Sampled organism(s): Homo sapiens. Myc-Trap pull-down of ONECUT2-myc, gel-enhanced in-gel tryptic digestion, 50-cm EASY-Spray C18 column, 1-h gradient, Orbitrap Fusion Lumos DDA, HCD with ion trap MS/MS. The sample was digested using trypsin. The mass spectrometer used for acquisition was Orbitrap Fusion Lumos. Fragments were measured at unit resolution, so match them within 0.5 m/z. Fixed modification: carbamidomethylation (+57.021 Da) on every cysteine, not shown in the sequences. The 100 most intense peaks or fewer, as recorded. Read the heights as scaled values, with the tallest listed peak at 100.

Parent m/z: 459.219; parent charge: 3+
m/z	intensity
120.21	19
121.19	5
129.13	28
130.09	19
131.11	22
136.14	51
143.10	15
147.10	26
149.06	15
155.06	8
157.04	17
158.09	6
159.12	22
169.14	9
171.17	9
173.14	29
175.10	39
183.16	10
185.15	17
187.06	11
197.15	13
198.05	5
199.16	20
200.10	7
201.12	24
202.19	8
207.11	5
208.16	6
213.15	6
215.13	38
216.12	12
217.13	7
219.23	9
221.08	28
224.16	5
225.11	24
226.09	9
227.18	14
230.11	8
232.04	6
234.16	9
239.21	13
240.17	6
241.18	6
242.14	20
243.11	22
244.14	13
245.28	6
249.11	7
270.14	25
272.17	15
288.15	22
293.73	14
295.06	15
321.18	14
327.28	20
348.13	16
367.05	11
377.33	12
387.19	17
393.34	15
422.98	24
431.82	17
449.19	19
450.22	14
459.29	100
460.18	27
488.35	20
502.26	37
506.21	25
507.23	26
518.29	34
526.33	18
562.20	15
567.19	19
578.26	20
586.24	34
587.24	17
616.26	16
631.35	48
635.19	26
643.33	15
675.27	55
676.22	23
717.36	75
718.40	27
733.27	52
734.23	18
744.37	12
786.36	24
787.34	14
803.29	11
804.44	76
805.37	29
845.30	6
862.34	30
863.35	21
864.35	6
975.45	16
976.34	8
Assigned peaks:
y1 +R	175.10
y3 +NC	449.19
y4 +H	586.24
y5 +F	733.27
y5++	367.05
y6 +E	862.34
y6++	431.82
y7 +L	975.45
y7++	488.35
y9++ +SA	567.19
b2 +IE	243.11
b6	643.33
a2	215.13
b2-H2O or y3++	225.11
imm F	120.21
y4 isotope	587.24
y5 isotope	734.23
y6 isotope	863.35
y7 isotope	976.34
First choice: IESALEFHNCR [99%]
Mods: only the fixed ones; Monoisotopic mass: 1374.6350 Da; Bonds covered: 7 of 10; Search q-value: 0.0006; Species: Homo sapiens; Observed mass: 1374.635 Da; Residues the ladder does not order: I1-E2, S3-A4, N9-C10